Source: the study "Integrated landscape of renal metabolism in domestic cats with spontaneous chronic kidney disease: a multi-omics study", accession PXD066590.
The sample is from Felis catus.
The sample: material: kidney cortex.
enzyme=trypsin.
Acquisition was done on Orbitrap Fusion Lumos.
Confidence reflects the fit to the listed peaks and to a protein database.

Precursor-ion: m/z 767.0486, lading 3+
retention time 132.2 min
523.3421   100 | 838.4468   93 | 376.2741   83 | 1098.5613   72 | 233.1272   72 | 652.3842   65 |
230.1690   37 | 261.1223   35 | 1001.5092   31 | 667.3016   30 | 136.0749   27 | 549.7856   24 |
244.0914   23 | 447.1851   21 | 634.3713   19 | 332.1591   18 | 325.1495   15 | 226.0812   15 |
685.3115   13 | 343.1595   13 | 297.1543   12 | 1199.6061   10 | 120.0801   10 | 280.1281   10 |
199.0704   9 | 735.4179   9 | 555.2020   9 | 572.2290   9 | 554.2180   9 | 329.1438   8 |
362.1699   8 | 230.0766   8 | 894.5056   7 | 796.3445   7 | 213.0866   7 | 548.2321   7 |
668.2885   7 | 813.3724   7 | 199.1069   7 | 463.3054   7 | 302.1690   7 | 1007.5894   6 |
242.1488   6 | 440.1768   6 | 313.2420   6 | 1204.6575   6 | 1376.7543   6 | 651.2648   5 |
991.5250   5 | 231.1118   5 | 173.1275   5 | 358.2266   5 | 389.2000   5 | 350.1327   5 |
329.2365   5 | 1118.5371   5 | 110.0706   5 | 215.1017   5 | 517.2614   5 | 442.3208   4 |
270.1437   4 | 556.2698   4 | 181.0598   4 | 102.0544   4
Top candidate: ENVDNLQSSLTPYADEFK(tmt)
P(correct): 99%
Elemental formula: C98[13C]4H156N23[15N]O36; Precursor error: +0.9 ppm; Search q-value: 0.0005; Neutral mass: 2298.124 Da; Residues whose order the peaks leave open: E1-N2, D4-N5, S8-L10, A14-D15
Ion assignments:
a(1): 102.05
immonium F: 120.08
immonium Y: 136.07
TP internal: 199.11
VD internal: 215.10
b(2)-H2O: 226.08
DN internal: 230.08
intact tag: 230.17
PY-CO internal: 233.13
LQ internal: 242.15
b(2): 244.09
PY internal: 261.12
SLT internal: 302.17
b(3)-H2O: 325.15
NVD internal: 329.14
PYA internal: 332.16
b(3): 343.16
YAD internal: 350.13
TPY internal: 362.17
y(1): 376.27
SSLT internal: 389.20
b(4)-H2O: 440.18
PYAD internal: 447.19
y(2): 523.34
y(7) 2+: 549.79
b(5)-H2O: 554.22
b(5)-NH3: 555.20
b(5): 572.23
y(3)-H2O: 634.37
y(3): 652.38
b(6)-H2O: 667.30
b(6)-NH3: 668.29
b(6): 685.31
b(7)-NH3: 796.34
b(7): 813.37
y(5): 838.45
y(6): 1001.51
y(7): 1098.56
y(8): 1199.61